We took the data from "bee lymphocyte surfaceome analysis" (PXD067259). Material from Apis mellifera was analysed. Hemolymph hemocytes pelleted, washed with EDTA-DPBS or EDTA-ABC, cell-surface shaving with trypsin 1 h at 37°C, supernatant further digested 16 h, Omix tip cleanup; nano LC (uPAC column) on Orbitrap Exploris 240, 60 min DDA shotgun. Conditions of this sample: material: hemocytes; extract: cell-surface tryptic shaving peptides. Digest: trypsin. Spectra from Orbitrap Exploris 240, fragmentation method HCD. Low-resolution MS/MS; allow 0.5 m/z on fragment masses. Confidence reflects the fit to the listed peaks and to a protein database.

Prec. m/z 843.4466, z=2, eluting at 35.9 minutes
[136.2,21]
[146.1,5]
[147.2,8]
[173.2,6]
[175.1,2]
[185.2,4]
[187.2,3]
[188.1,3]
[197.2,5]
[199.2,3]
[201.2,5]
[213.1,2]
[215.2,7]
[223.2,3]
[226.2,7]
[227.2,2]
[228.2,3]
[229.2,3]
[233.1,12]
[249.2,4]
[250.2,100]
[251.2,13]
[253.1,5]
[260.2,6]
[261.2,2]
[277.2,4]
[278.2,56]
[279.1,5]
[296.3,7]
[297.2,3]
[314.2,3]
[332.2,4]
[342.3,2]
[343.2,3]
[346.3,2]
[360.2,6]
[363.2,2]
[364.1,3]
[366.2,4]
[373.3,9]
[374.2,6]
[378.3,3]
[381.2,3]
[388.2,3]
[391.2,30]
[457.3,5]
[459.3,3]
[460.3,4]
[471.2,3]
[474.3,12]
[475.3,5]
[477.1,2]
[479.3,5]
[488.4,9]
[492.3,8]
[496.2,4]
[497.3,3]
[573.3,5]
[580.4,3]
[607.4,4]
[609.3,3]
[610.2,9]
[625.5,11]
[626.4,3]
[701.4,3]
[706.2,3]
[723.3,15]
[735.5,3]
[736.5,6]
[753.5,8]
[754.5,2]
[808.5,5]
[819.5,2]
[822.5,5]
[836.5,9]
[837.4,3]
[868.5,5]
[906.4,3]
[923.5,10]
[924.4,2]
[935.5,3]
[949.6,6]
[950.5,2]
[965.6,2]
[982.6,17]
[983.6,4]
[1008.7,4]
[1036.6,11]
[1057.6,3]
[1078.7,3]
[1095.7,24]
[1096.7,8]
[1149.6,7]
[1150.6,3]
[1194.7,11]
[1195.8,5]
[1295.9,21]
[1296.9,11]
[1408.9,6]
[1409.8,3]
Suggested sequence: NYITVLNDQHDLLK, probability 0.99
Modifications: none | Theoretical neutral mass: 1684.8784 Da | Mass error: +0.1 ppm | Cleavages seen: 10 of 13 | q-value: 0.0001 | Protein's organism: Apis mellifera | Observed mass: 1684.879 Da | Order not shown by the fragments: N1-Y2, D11-L13
Assigned peaks: 136.2 [imm Y], 147.2 [y1], 250.2 [a2], 278.2 [b2], 373.3 [b3-H2O or y3], 391.2 [b3], 474.3 [b4-H2O], 488.4 [y4], 492.3 [b4], 573.3 [b5-H2O], 607.4 [y5-H2O], 625.5 [y5], 626.4 [y5 M+1], 735.5 [y6-H2O], 736.5 [y6-NH3], 753.5 [y6], 754.5 [y6 M+1], 868.5 [y7], 965.6 [y8-NH3], 982.6 [y8], 983.6 [y8 M+1], 1078.7 [y9-NH3], 1095.7 [y9], 1096.7 [y9 M+1], 1194.7 [y10], 1195.8 [y10 M+1], 1295.9 [y11], 1296.9 [y11 M+1]